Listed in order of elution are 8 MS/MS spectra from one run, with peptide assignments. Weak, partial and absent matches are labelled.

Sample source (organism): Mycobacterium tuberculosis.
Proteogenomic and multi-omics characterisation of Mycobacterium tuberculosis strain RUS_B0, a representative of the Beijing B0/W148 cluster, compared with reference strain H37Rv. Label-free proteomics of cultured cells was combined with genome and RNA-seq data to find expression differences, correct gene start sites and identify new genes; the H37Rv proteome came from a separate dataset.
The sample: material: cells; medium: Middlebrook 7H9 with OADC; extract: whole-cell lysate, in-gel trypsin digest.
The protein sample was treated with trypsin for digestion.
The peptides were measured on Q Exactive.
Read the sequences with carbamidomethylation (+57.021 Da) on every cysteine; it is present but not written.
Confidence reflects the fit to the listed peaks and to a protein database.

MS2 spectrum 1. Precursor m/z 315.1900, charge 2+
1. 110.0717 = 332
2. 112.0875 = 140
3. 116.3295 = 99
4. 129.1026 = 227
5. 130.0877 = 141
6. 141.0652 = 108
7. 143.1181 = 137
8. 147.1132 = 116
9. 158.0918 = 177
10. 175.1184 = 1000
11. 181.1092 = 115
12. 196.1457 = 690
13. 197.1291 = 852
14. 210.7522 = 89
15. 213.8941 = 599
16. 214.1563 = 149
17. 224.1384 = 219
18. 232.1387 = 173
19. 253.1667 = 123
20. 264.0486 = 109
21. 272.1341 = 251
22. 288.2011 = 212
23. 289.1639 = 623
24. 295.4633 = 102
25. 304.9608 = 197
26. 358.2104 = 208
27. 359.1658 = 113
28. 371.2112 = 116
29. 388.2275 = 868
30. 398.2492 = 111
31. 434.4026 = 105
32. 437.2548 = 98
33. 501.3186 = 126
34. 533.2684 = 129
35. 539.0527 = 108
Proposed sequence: AGIVGGR (prob. 85%)
Monoisotopic mass: 628.3657 Da | Cleavages seen: 5 of 6 | Protein match: Ribonuclease J (rnj, A0A655IA59) | Neutral mass: 628.365 Da
Matched peaks: 175.1184 = y1 +R, 232.1387 = y2 +G, 289.1639 = y3 +G, 388.2275 = y4 +V, 501.3186 = y5 +I, 158.0918 = y1-NH3, 272.1341 = y3-NH3, 371.2112 = y4-NH3, 224.1384 = b3-H2O, 437.2548 = b6-H2O, 214.1563 = a3, 112.0875 = imm. R-NH3

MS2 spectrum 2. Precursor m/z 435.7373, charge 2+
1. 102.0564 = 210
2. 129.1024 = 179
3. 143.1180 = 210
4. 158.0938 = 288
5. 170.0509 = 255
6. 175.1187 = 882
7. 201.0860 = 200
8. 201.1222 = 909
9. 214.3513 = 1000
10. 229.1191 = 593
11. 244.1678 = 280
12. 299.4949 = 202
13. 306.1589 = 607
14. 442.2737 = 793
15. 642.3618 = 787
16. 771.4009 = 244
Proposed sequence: VEAEPIGR (prob. 85%)
Monoisotopic mass: 869.4607 Da | Cleavages seen: 4 of 7 | Protein match: D-amino-acid oxidase (dao, P9WP27) | Neutral mass: 869.460 Da
Matched peaks: 175.1187 = y1 +R, 442.2737 = y4 +PIG, 642.3618 = y6 +AE, 771.4009 = y7 +E, 229.1191 = b2 +VE, 158.0938 = y1-NH3, 201.1222 = a2, 201.0860 = internal-EA, 102.0564 = imm. E

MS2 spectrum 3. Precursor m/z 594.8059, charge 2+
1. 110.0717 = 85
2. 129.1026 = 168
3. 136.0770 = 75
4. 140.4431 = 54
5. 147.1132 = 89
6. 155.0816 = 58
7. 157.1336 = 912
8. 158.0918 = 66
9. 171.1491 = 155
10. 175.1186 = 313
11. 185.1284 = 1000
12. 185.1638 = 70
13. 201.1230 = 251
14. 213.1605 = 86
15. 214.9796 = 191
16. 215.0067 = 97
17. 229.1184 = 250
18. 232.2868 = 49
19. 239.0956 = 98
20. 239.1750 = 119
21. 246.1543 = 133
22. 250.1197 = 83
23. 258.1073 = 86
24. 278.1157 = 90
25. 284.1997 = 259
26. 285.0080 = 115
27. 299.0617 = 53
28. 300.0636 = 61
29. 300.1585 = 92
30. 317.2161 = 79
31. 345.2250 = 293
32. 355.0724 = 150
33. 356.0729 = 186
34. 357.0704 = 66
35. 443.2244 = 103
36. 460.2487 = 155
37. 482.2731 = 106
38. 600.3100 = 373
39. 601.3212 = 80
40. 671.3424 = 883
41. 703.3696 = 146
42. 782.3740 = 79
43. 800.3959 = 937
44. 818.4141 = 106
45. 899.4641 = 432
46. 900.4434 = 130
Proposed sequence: no confident match
Neutral mass: 1187.597 Da

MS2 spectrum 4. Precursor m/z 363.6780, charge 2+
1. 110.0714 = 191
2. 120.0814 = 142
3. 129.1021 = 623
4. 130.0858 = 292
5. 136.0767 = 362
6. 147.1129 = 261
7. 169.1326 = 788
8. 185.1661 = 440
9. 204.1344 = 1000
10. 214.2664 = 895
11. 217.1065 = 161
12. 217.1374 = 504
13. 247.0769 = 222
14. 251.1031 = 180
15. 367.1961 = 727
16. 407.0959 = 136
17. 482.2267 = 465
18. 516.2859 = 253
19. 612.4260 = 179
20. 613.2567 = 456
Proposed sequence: unidentified
Neutral mass: 725.341 Da

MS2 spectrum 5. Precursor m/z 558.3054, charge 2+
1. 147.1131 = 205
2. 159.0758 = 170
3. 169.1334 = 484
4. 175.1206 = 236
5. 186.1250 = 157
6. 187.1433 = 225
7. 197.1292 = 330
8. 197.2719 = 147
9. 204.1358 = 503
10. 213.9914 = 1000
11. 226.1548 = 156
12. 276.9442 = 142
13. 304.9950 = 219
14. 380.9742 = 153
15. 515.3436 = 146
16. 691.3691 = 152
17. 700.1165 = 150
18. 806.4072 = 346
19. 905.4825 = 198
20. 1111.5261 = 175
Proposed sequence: IPVDSTAVASR (prob. 85%)
Monoisotopic mass: 1114.5982 Da | Cleavages seen: 4 of 10 | Protein match: Lipoprotein LpqB (lpqB, P9WK37) | Neutral mass: 1114.596 Da
Matched peaks: 175.1206 = y1 +R, 691.3691 = y7, 806.4072 = y8 +D, 905.4825 = y9 +V

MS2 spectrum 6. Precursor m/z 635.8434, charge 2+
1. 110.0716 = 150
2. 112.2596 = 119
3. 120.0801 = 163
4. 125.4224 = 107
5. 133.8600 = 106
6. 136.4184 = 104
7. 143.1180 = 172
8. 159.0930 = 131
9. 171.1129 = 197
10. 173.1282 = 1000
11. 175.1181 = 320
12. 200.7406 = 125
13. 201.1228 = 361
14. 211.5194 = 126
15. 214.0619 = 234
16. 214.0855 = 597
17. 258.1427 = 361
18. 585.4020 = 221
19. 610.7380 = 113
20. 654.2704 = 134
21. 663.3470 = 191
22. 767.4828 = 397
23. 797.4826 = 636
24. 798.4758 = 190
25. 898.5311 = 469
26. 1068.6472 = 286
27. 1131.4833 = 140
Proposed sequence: unassigned
Neutral mass: 1269.672 Da

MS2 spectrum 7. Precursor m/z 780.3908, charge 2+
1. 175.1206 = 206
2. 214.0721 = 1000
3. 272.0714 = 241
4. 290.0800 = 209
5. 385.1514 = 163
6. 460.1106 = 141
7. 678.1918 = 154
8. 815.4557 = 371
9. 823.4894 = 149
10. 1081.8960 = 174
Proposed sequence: ECLADGVAVLVEER (prob. 60%)
Neutral mass: 1558.767 Da
Matched peaks: 175.1206 = y1 +R, 815.4557 = y7, 290.0800 = b2 +EC, 272.0714 = b2-H2O, 385.1514 = b3-H2O

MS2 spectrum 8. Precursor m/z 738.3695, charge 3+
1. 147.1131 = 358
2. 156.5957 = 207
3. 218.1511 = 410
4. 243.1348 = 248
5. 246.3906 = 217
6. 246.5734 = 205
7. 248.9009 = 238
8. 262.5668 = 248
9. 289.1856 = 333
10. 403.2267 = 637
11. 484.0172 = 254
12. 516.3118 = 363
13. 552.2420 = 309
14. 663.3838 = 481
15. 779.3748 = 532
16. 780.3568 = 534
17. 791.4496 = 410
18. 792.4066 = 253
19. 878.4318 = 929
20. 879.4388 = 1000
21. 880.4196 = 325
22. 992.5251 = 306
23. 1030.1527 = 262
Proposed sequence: no peptide assigned
Neutral mass: 2212.087 Da